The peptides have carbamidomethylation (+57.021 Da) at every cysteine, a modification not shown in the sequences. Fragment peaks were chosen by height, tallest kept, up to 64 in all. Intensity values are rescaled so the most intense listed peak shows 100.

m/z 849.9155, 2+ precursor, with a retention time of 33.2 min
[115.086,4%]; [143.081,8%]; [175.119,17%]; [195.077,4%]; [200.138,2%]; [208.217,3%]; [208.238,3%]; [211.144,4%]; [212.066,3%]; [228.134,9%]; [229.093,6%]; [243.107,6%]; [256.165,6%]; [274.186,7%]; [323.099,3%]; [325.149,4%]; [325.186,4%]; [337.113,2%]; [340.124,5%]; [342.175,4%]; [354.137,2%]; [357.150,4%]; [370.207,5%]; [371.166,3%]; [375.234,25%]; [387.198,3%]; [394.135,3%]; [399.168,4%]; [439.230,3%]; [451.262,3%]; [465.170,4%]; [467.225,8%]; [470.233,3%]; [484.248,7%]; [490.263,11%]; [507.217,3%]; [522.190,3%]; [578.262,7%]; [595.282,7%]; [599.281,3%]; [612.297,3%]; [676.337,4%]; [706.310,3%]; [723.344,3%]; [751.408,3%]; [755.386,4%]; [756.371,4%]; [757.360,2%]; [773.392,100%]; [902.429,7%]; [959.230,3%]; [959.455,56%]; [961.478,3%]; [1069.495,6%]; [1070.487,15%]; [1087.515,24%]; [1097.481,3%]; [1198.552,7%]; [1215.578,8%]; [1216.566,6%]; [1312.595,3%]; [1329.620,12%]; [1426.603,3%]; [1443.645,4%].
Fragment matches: 175.119 y1; 274.186 y2; 375.234 y3; 490.263 y4; 676.337 y5; 773.392 y6; 902.429 y7; 959.455 y8; 1087.515 y9; 1215.578 y10; 1329.620 y11; 1443.645 y12; 143.081 b2; 256.165 b3; 370.207 b4; 484.248 b5; 755.386 y6-H2O; 756.371 y6-NH3; 1069.495 y9-H2O; 1070.487 y9-NH3; 1198.552 y10-NH3; 599.281 y10-H2O²⁺; 1312.595 y11-NH3; 467.225 b5-NH3; 595.282 b6-NH3; 723.344 b7-NH3; 115.086 a2; 200.138 int LN-CO; 228.134 int LN; 229.093 int NN; 243.107 int NQ; 342.175 int LNN; 357.150 int NNQ; 371.166 int NQQ; 399.168 int PWD; 470.233 int LNNQ
Match: AALNNQQGEPWDTVR 0.99
Elemental formula: C72H111N23O25 | Calculated monoisotopic mass: 1697.8121 Da | Matched intensity: 81% | Observed mass: 1697.816 Da | Stretches of unproven order: none

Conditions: Protease used: trypsin. Note that the data were acquired on Q Exactive with HCD fragmentation.